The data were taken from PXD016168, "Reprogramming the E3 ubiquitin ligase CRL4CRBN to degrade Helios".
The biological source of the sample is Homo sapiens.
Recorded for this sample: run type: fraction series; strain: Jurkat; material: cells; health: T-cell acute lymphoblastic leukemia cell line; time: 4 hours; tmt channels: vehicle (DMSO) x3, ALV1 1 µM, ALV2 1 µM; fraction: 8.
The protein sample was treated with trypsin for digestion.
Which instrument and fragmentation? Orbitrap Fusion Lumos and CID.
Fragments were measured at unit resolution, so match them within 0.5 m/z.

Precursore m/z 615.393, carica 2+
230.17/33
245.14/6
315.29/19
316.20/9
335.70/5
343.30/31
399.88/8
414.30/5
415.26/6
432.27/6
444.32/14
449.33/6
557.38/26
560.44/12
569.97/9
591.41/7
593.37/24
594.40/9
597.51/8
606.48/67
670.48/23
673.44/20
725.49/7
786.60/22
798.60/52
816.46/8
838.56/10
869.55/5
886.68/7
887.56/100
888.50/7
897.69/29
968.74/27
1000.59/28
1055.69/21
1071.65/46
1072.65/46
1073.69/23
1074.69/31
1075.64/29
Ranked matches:
1) (+229.16)-LTLLQVASR (99%)
PTMs: a TMT 6/10/11-plex tag on the N-terminus
Molecular formula: C52[13C]4H101N14[15N]O15
Calculated monoisotopic mass: 1228.7706 Da
Intensity explained: 58%
Bonds covered: 8 of 8
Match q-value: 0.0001
Organism: Homo sapiens
Neutral mass: 1228.771 Da
Peak identities: {"432.27": "y4", "560.44": "y5 +Q", "673.44": "y6 +L", "786.60": "y7 +L", "887.56": "y8 +T", "343.30": "b1 +(+229.16)-L", "444.32": "b2 +T", "557.38": "b3 +L", "670.48": "b4 +L", "798.60": "b5 +Q", "897.69": "b6 +V", "968.74": "b7 +A", "1055.69": "b8 +S", "245.14": "y2-NH3", "414.30": "y4-H2O", "415.26": "y4-NH3", "869.55": "y8-H2O", "315.29": "a1", "606.48": "p-H2O^2+", "888.50": "y8 iso1"}